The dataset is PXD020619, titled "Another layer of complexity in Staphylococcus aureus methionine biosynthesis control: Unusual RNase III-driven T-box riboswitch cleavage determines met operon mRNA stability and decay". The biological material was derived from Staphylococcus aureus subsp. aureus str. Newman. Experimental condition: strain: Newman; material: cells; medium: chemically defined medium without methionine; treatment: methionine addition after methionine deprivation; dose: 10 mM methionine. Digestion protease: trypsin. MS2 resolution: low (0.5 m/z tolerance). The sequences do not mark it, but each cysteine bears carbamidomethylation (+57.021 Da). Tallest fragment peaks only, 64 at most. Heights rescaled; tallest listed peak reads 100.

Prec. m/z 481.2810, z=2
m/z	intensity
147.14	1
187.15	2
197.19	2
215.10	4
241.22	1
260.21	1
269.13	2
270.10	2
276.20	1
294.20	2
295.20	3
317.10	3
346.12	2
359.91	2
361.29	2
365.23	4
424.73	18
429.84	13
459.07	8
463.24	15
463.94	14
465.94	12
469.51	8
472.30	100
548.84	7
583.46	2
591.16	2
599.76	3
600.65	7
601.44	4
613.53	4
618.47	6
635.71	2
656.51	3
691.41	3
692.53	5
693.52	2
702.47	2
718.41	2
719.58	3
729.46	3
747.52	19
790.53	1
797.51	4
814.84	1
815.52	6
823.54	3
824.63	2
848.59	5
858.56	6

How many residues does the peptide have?
8 residues in total.

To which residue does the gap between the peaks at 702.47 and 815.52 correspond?
For a gap of 113.05, the match is leucine or isoleucine (L/I), with residue mass 113.08.

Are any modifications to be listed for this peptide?
None.

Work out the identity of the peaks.
187.15  a2
197.19  b2-H2O
215.10  b2
361.29  y3
424.73  y7²⁺
583.46  b5-H2O
618.47  y5
702.47  b6
729.46  y6-H2O
747.52  y6
797.51  b7-H2O
815.52  b7
848.59  y7

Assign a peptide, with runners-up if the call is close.
LTEKETLK
Match confidence: very strong